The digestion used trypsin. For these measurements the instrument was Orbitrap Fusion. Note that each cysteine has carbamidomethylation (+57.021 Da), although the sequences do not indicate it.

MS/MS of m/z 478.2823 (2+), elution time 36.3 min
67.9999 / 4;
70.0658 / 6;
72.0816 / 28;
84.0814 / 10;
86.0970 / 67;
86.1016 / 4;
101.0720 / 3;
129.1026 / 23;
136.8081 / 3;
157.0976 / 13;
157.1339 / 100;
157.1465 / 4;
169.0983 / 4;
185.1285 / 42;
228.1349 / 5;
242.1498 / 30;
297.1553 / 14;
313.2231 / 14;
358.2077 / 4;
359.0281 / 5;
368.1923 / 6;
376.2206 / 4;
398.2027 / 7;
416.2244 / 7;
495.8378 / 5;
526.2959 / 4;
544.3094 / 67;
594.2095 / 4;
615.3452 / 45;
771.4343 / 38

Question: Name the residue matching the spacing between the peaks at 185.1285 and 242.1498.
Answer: A difference of 57.0213 is observed; it matches glycine (G), residue mass 57.0215.

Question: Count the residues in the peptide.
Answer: It contains 10 residues.

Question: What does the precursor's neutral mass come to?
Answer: 954.550 Da, from (m/z − 1.00728) × 2.

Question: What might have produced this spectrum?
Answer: ALGVAPAQTK
P(correct): 99%

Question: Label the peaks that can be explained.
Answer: 70.0658 is Imm-P; 72.0816 is Imm-V; 84.0814 is Imm-K-NH3; 86.0970 is Imm-L/I; 101.0720 is Imm-Q; 129.1026 is y1-H2O; 157.0976 is GV internal; 157.1339 is a2; 169.0983 is AP internal; 185.1285 is b2; 228.1349 is GVA internal; 242.1498 is b3; 297.1553 is PAQ internal; 358.2077 is y3-H2O; 368.1923 is APAQ internal; 376.2206 is y3; 398.2027 is PAQT internal; 526.2959 is y5-H2O; 544.3094 is y5; 615.3452 is y6; 771.4343 is y8

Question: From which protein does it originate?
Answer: Uncharacterized protein (CHLRE_02g095600v5, A0A2K3E1Z9), residues 114 to 123.

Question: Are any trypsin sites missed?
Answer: It has none.

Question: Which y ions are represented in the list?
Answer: y3, y5, y6 and y8.

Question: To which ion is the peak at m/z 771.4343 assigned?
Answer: The ion observed at m/z 771.4343 is y8. It represents the last 8 residues (GVAPAQTK), charge 1+.